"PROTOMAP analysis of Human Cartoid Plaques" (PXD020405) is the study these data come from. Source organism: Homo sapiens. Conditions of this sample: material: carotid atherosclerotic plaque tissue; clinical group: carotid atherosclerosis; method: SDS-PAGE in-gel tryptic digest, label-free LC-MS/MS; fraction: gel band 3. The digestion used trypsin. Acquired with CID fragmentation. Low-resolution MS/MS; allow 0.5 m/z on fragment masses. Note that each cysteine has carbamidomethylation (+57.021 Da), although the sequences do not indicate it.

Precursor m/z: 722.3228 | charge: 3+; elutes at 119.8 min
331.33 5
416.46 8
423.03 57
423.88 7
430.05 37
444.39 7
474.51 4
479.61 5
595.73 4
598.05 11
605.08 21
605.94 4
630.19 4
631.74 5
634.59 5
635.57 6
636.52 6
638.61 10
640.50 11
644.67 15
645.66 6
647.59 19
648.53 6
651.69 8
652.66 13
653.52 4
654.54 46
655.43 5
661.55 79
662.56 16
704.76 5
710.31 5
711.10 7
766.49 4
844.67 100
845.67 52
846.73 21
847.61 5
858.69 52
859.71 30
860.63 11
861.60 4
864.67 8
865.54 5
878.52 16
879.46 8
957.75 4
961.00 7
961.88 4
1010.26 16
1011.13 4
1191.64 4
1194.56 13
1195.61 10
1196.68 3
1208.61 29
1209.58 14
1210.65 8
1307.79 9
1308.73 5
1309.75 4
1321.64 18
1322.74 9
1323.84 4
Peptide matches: not identified
Measured neutral mass: 2163.947 Da